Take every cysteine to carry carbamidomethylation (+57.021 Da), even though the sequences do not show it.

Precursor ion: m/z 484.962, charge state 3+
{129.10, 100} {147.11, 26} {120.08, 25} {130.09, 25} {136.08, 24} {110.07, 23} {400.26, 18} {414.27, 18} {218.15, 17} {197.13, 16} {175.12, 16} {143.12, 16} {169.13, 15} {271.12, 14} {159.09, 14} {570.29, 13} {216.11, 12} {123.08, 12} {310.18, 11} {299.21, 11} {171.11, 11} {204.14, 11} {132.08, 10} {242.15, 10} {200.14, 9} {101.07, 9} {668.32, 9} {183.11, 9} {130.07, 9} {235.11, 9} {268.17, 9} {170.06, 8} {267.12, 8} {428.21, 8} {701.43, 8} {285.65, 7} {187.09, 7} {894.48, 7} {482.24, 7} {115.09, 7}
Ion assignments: 147.11 y1, 218.15 y2, 414.27 y4, 129.10 y1-18, 130.09 y1-17, 299.21 y3-18, 482.24 b4-17, 668.32 b5-17, 894.48 b7-17, 101.07 a1, 200.14 a2, 268.17 int. PVA, 159.09 W immonium
Hits:
  QVDRWILKPVAK 0.90
Monoisotopic mass: 1451.8613 Da; Intensity explained: 44%; Taxon: Nitrospira moscoviensis; Measured neutral mass: 1451.864 Da; Order not shown by the fragments: Q1-K8, P9-V10

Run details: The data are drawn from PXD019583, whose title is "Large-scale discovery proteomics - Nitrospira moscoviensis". Material from Nitrospira moscoviensis was analysed. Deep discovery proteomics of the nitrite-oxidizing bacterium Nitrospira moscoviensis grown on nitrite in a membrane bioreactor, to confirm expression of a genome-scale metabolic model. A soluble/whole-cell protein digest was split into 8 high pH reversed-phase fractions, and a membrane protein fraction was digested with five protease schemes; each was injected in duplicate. Sample details: strain: M-1; genome: NZ_CP011801.1; material: cells; medium: NOB mineral salts medium with nitrite; setting: membrane bioreactor, steady state; extract: membrane protein fraction (DDM solubilised). Protein cleavage by trypsin. These spectra were measured on Q Exactive.